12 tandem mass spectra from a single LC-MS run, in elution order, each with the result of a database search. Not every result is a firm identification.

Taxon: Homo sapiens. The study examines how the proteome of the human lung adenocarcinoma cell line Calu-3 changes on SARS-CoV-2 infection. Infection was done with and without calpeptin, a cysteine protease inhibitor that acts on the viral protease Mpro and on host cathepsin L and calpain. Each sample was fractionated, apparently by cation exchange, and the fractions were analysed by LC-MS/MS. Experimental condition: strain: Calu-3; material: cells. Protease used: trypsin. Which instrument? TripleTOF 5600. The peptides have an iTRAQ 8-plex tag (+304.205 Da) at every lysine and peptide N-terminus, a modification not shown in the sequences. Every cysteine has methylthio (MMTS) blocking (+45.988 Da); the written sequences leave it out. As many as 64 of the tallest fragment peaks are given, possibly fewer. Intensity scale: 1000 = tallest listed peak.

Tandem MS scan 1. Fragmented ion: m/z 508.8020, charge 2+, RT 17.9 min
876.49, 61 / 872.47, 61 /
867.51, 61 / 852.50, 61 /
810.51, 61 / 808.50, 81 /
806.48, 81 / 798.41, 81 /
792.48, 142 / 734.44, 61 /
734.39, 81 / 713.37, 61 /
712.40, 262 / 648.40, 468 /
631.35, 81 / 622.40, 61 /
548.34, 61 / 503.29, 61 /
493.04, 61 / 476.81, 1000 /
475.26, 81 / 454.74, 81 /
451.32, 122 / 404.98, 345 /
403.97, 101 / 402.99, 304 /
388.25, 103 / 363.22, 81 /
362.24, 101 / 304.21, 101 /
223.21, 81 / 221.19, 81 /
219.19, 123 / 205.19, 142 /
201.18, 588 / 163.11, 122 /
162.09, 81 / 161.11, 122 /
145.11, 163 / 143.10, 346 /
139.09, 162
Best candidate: unidentified
Observed mass: 1015.589 Da

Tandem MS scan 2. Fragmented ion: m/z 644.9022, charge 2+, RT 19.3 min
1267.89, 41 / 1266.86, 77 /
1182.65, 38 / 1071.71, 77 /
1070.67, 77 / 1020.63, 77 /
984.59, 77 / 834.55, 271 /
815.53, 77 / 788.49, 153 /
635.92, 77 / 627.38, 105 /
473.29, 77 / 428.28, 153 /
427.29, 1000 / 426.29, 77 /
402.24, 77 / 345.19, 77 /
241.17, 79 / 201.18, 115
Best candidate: none found
Observed mass: 1287.790 Da

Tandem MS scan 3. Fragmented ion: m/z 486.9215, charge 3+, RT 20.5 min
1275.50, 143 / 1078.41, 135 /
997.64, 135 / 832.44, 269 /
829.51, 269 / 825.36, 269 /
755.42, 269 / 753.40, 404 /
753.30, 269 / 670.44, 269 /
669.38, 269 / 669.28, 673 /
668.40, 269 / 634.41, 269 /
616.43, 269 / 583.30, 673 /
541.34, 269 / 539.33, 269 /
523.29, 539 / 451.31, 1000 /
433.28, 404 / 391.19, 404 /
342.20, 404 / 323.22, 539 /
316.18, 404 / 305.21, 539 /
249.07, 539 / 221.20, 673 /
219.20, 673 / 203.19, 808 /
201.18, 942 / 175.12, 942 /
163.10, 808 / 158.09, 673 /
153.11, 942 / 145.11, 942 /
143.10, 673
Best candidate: no reliable match
Observed mass: 1457.743 Da

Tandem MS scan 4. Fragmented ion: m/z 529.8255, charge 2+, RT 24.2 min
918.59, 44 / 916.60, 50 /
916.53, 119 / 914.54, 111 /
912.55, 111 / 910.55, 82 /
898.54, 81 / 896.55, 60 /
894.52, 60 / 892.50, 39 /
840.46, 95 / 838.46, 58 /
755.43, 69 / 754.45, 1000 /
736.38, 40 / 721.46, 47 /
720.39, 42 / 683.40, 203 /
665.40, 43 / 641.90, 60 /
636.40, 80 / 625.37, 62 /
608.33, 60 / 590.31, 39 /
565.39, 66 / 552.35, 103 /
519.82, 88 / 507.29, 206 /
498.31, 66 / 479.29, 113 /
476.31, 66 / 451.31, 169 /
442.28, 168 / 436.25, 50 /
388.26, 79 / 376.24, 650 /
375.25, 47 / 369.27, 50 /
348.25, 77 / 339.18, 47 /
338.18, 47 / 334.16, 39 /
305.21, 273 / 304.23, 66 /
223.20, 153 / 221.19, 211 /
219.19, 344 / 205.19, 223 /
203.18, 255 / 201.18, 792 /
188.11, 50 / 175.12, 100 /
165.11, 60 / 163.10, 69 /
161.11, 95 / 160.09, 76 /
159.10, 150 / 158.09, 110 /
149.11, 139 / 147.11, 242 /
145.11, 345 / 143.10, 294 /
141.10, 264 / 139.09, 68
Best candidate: unknown
Observed mass: 1057.636 Da

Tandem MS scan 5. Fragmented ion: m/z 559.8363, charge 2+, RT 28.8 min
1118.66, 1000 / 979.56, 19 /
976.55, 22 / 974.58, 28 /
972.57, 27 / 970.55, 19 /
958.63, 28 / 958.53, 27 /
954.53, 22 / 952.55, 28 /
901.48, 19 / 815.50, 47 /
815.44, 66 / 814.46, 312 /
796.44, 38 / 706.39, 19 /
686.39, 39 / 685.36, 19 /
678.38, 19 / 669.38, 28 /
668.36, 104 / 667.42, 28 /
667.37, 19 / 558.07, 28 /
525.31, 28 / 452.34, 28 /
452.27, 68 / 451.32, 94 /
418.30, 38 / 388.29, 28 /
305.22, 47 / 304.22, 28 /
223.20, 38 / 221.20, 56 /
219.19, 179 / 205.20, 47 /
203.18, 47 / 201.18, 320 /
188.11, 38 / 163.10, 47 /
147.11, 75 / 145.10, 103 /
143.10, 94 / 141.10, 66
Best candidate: unidentified
Observed mass: 1117.658 Da

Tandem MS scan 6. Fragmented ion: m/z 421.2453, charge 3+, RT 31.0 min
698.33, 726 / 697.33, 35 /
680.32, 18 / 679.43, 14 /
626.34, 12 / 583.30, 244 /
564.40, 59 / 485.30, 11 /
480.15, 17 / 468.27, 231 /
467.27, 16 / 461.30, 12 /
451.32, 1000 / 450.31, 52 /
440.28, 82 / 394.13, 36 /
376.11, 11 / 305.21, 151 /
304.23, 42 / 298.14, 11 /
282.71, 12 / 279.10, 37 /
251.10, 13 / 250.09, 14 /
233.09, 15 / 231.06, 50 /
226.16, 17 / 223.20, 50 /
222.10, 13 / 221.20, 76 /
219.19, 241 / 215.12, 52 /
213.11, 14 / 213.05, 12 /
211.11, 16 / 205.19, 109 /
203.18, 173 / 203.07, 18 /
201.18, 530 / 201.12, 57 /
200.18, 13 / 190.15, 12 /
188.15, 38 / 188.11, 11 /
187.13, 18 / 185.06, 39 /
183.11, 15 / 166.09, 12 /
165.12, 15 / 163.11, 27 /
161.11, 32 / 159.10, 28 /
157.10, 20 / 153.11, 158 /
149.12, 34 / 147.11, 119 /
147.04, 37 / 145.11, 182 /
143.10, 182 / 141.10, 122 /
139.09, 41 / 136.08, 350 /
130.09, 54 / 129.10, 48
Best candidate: no reliable match
Observed mass: 1260.714 Da

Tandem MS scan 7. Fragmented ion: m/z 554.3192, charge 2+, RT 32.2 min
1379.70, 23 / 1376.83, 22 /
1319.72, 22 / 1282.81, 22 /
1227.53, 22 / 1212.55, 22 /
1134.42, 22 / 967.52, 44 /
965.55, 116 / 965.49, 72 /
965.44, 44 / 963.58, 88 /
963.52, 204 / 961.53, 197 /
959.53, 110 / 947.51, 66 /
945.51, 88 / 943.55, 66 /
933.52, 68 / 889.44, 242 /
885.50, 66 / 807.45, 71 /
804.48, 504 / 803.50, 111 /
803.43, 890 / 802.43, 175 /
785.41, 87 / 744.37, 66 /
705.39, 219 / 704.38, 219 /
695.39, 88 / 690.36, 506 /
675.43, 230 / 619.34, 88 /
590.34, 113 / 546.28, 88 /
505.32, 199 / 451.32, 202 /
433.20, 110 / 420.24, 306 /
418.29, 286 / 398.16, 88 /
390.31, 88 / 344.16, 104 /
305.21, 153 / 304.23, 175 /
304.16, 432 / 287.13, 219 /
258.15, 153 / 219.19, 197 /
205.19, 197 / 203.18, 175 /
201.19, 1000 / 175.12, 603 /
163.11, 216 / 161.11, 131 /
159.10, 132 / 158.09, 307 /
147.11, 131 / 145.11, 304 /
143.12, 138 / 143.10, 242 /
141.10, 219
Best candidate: LSGIEER [80%]; alternatively other [20%]
Observed mass: 1106.624 Da
Explained peaks: 158.09 (y1-NH3), 175.12 (y1), 258.15 (int(SGI)), 287.13 (y2-NH3), 304.16 (y2), 418.29 (b1), 433.20 (y3), 505.32 (b2), 546.28 (y4), 675.43 (b4), 804.48 (b5), 933.52 (b6)

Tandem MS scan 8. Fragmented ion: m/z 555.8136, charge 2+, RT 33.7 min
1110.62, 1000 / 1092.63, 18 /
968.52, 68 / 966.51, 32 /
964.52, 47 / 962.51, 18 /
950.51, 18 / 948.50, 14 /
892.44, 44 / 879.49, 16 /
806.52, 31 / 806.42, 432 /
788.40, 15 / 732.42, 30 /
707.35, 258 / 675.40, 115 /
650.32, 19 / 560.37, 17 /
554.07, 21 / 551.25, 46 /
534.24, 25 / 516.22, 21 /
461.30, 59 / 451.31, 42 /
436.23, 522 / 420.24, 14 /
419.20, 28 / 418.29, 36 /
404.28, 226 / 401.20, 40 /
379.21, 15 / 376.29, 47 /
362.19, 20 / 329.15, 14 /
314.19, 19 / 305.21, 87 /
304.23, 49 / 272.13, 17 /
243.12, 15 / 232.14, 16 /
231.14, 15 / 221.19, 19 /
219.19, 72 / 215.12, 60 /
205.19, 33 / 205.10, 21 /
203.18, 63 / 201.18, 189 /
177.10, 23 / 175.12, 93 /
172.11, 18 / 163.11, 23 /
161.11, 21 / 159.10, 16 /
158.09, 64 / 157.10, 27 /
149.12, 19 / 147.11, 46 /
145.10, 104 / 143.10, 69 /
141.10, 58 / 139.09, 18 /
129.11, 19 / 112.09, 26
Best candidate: not identified
Observed mass: 1109.613 Da

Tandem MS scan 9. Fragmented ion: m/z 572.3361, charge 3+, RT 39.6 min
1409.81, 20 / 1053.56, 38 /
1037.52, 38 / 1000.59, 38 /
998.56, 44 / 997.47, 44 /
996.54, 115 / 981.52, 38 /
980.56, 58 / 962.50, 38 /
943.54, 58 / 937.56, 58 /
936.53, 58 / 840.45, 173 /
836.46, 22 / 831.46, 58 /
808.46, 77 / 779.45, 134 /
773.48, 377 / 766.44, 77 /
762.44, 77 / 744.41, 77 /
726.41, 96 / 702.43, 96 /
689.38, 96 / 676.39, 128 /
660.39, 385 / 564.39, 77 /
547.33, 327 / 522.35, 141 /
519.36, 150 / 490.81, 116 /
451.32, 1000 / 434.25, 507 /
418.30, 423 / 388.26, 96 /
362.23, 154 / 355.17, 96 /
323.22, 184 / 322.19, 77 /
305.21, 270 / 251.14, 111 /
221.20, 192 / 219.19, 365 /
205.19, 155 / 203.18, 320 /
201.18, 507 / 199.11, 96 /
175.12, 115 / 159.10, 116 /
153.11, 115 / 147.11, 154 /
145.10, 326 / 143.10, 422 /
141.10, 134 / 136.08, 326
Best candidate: INQLYEQAK [80%]; alternatively other [20%]
Observed mass: 1713.986 Da
Explained peaks: 136.08 (Imm-Y), 305.21 (cleaved tag), 418.30 (b1), 451.32 (y1), 522.35 (y2), 660.39 (b3), 762.44 (y4-NH3), 773.48 (b4), 779.45 (y4), 936.53 (b5)

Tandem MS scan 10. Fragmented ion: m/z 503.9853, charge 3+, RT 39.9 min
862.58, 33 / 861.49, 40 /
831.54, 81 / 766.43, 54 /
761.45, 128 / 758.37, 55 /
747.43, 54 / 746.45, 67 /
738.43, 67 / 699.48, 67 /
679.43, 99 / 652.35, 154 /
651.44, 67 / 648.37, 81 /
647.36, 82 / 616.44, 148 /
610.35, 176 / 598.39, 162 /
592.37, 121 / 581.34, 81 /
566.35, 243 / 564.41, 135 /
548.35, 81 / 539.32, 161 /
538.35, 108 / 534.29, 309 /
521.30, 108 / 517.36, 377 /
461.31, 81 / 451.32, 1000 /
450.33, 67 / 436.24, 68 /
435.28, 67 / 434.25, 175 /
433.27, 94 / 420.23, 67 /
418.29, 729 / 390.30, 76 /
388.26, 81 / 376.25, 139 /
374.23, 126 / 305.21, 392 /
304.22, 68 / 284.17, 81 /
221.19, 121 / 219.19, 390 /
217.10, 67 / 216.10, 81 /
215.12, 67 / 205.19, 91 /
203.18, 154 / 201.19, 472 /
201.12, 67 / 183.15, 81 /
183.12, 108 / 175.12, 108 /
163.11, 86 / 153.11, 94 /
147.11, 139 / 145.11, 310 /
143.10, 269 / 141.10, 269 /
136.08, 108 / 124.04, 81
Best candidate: LVVTNLDK [80%]; alternatively other [20%]
Observed mass: 1508.934 Da
Explained peaks: 390.30 (a1), 418.29 (b1), 451.32 (y1), 517.36 (b2), 566.35 (y2), 616.44 (b3), 679.43 (y3), 699.48 (b4-H2O), 831.54 (b5)

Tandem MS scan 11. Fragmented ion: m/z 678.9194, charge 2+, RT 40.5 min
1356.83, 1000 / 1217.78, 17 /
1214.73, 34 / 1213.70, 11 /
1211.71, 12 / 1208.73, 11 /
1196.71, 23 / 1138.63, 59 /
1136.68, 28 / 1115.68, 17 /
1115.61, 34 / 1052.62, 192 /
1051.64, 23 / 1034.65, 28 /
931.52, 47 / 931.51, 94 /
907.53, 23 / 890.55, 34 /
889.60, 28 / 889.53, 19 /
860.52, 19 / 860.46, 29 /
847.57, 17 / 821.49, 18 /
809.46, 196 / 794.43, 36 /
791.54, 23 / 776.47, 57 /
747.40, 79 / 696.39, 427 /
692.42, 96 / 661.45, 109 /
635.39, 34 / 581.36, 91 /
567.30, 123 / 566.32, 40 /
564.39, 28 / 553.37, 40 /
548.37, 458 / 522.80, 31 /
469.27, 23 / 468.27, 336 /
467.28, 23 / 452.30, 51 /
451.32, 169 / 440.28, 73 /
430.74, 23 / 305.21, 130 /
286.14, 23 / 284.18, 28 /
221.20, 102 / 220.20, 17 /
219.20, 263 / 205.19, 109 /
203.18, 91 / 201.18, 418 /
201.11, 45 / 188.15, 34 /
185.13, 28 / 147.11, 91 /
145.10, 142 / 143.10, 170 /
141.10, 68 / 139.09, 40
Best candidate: unknown
Observed mass: 1355.824 Da

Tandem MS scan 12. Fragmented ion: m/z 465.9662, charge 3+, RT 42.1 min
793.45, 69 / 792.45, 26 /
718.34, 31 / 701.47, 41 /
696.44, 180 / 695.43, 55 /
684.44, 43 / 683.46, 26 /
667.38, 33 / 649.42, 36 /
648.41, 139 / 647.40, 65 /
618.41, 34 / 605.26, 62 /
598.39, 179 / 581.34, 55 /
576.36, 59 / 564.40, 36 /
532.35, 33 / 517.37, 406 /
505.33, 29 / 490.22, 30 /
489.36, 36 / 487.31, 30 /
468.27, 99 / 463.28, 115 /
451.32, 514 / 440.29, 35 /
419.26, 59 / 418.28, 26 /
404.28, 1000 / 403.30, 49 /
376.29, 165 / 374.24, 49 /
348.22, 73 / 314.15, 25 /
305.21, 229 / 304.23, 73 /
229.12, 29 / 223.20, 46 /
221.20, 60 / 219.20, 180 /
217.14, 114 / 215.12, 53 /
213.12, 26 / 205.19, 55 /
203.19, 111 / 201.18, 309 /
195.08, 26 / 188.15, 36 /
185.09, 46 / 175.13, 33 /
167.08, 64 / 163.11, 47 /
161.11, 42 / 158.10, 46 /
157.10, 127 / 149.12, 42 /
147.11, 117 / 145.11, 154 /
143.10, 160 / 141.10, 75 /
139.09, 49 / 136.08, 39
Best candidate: VIPSPFK [65%]; alternatively other [35%]
Observed mass: 1394.877 Da
Explained peaks: 305.21 (cleaved tag), 348.22 (y3(2+)), 376.29 (a1), 404.28 (b1), 451.32 (y1), 517.37 (b2), 598.39 (y2)